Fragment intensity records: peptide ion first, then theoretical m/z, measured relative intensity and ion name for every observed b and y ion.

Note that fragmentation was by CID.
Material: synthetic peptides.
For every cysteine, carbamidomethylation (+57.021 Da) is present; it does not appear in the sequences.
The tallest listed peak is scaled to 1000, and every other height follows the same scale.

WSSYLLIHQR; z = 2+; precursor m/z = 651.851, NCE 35
- 274.119 <100> <b2>
- 303.178 <300> <y2>
- 333.706 <20> <y5^2>
- 361.151 <20> <b3>
- 390.248 <40> <y6^2>
- 440.236 <1000> <y3>
- 471.780 <60> <y7^2>
- 515.296 <780> <y8^2>
- 524.214 <60> <b4>
- 553.320 <890> <y4>
- 558.812 <260> <y9^2>
- 637.298 <220> <b5>
- 666.405 <850> <y5>
- 750.382 <180> <b6>
- 779.489 <570> <y6>
- 863.466 <190> <b7>
- 942.552 <340> <y7>
- 1000.525 <330> <b8>
- 1029.584 <410> <y8>
- 1116.616 <130> <y9>
- 1128.584 <130> <b9>

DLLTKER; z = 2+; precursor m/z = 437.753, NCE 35
- 175.119 <100> <y1>
- 229.118 <420> <b2>
- 267.156 <40> <y4^2>
- 304.162 <110> <y2>
- 323.698 <780> <y5^2>
- 342.202 <100> <b3>
- 380.240 <540> <y6^2>
- 432.257 <220> <y3>
- 443.250 <30> <b4>
- 533.304 <1000> <y4>
- 571.345 <10> <b5>
- 646.388 <620> <y5>
- 700.388 <50> <b6>

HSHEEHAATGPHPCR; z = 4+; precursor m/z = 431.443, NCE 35
- 175.119 <120> <y1>
- 207.419 <50> <b5^3>
- 216.605 <140> <y3^2>
- 225.098 <120> <b2>
- 246.104 <20> <b4^2>
- 275.466 <40> <y7^3>
- 276.784 <10> <b7^3>
- 285.134 <10> <y4^2>
- 310.625 <80> <b5^2>
- 322.824 <70> <y9^3>
- 333.661 <50> <y5^2>
- 334.146 <10> <b9^3>
- 335.150 <80> <y2>
- 353.153 <110> <b10^3>
- 362.157 <150> <b3>
- 368.510 <620> <y10^3>
- 379.154 <340> <b6^2>
- 385.504 <20> <b11^3>
- 411.524 <780> <y11^3>
- 412.695 <920> <y7^2>
- 414.673 <350> <b7^2>
- 432.202 <60> <y3>
- 448.214 <340> <y8^2>
- 450.191 <60> <b8^2>
- 454.539 <80> <y12^3>
- 463.541 <40> <b13^3>
- 483.732 <1000> <y9^2>
- 491.200 <230> <b4>
- 500.715 <520> <b9^2>
- 516.885 <70> <b14^3>
- 529.226 <590> <b10^2>
- 552.262 <180> <y10^2>
- 569.261 <130> <y4>
- 577.752 <210> <b11^2>
- 616.783 <60> <y11^2>
- 620.242 <110> <b5>
- 646.282 <70> <b12^2>
- 666.314 <40> <y5>
- 681.304 <60> <y12^2>
- 723.336 <30> <y6>
- 824.383 <10> <y7>

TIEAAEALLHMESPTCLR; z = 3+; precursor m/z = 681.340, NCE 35
- 215.139 <40> <b2>
- 323.671 <20> <y5^2>
- 344.182 <20> <b3>
- 367.187 <20> <y6^2>
- 415.219 <20> <b4>
- 486.256 <20> <b5>
- 525.285 <70> <b10^2>
- 549.281 <10> <y4>
- 565.758 <80> <y9^2>
- 590.805 <10> <b11^2>
- 615.298 <20> <b6>
- 622.300 <60> <y10^2>
- 646.334 <80> <y5>
- 655.326 <100> <b12^2>
- 698.842 <50> <b13^2>
- 714.360 <60> <y12^2>
- 733.366 <110> <y6>
- 778.882 <130> <y13^2>
- 799.420 <20> <b8>
- 814.400 <130> <y14^2>
- 849.919 <170> <y15^2>
- 862.409 <20> <y7>
- 912.504 <20> <b9>
- 914.440 <1000> <y16^2>
- 993.449 <20> <y8>
- 1049.563 <30> <b10>
- 1309.646 <10> <b12>

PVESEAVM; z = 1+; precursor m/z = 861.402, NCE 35
- 326.171 <210> <b3>
- 413.203 <80> <b4>
- 536.238 <10> <y5>
- 542.246 <160> <b5>
- 613.283 <750> <b6>
- 665.281 <20> <y6>
- 712.351 <1000> <b7>

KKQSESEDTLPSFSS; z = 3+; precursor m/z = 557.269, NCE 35
- 193.082 <65> <y2>
- 466.720 <32> <b8^2>
- 524.235 <129> <y5>
- 573.786 <258> <b10^2>
- 665.828 <97> <b12^2>
- 739.362 <1000> <b13^2>
- 782.878 <1000> <b14^2>

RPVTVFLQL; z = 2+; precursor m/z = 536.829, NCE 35
- 260.160 <80> <y2>
- 350.711 <50> <b6^2>
- 353.230 <20> <b3>
- 373.245 <50> <y3>
- 407.253 <430> <b7^2>
- 454.277 <20> <b4>
- 471.282 <1000> <b8^2>
- 520.313 <60> <y4>
- 553.346 <110> <b5>
- 700.414 <240> <b6>
- 813.498 <270> <b7>
- 941.557 <90> <b8>

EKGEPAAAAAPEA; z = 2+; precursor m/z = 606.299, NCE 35
- 316.150 <830> <y3>
- 387.187 <290> <y4>
- 413.209 <20> <b9^2>
- 444.209 <150> <b4>
- 448.727 <40> <b10^2>
- 458.225 <90> <y5>
- 497.254 <120> <b11^2>
- 529.262 <240> <y6>
- 561.775 <340> <b12^2>
- 600.299 <50> <y7>
- 671.336 <20> <y8>
- 683.336 <150> <b7>
- 754.373 <90> <b8>
- 768.389 <190> <y9>
- 825.410 <260> <b9>
- 896.447 <1000> <b10>
- 897.431 <410> <y10>
- 954.453 <30> <y11>

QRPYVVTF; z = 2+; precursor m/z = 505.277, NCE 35
- 166.086 <200> <y1>
- 267.134 <570> <y2>
- 285.167 <60> <b2>
- 366.202 <220> <y3>
- 372.214 <80> <b6^2>
- 422.737 <1000> <b7^2>
- 441.248 <10> <y7^2>
- 465.271 <30> <y4>
- 545.283 <30> <b4>
- 644.352 <280> <b5>
- 725.387 <50> <y6>
- 743.420 <750> <b6>
- 844.468 <460> <b7>
- 881.488 <20> <y7>

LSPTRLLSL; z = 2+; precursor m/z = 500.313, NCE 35
- 201.123 <50> <b2>
- 219.134 <70> <y2>
- 391.250 <30> <b7^2>
- 399.224 <10> <b4>
- 400.255 <1000> <y7^2>
- 434.766 <130> <b8^2>
- 443.771 <40> <y8^2>
- 668.409 <10> <b6>
- 781.493 <90> <b7>
- 799.504 <140> <y7>
- 868.525 <30> <b8>
- 886.536 <10> <y8>

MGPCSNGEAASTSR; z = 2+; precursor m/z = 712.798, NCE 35
- 262.151 <20> <y2>
- 286.122 <20> <b3>
- 363.199 <40> <y3>
- 446.153 <30> <b4>
- 450.231 <170> <y4>
- 521.268 <110> <y5>
- 533.185 <10> <b5>
- 570.241 <10> <y11^2>
- 592.305 <170> <y6>
- 618.767 <1000> <y12^2>
- 647.228 <220> <b6>
- 704.249 <170> <b7>
- 721.348 <40> <y7>
- 778.369 <180> <y8>
- 833.292 <20> <b8>
- 892.412 <150> <y9>
- 904.329 <30> <b9>
- 975.366 <60> <b10>
- 979.444 <220> <y10>
- 1062.398 <20> <b11>
- 1139.475 <30> <y11>
- 1236.527 <10> <y12>
- 1293.549 <10> <y13>